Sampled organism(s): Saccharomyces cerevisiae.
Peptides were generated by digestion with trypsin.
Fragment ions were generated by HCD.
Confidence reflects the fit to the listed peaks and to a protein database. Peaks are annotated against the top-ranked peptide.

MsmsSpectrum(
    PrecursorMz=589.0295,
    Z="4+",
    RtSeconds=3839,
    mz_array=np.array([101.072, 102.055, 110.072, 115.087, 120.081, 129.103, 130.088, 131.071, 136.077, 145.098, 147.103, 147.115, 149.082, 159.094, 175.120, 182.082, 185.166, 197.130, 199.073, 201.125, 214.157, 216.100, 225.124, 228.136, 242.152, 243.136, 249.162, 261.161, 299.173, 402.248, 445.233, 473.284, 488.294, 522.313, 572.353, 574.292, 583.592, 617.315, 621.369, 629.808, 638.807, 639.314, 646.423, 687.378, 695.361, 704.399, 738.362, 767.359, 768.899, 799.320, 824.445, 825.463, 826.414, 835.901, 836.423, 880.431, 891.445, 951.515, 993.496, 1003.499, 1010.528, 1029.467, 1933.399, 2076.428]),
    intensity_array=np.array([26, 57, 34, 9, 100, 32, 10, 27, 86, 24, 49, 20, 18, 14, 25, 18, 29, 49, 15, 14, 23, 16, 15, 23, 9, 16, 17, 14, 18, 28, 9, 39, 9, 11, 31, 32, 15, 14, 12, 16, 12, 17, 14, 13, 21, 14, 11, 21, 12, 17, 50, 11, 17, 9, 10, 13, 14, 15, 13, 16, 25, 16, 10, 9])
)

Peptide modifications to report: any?
Negative.

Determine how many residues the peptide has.
Peptide length = 20 residues.

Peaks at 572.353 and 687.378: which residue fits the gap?
Difference 115.025, in line with aspartate (D) (residue mass 115.027).

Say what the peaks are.
y1+ +R	175.120
y4+ +GGI	402.248
y5+ +A	473.284
y6+ +V	572.353
y7+ +D	687.378
y8+ +H	824.445
y9+ +W	1010.528
y10++ +H	574.292
y11++ +E	638.807
y12++ +L	695.361
y13++ +F	768.899
y14++ +D	826.414
b2+ +QL	242.152
y9-NH3+	993.496
y11-H2O++	629.808
b2-NH3+	225.124
b7-H2O+	799.320
a1+	101.072
a2+	214.157
int. VAG	228.136
int. LE	243.136
int. FL	261.161
int. AGGI	299.173
Imm-E	102.055
Imm-H	110.072
Imm-F	120.081
Imm-W	159.094
y11++ 13C	639.314

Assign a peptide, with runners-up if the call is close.
- QLEDSEDFLEHWHDVAGGIR 99%

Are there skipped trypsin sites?
Missed sites: 0.

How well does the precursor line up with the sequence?
With a calculated m/z of 589.0265, the error comes to +5.0 ppm.

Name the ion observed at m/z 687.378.
m/z 687.378: y7+, the last 7 residues (DVAGGIR), charge 1+.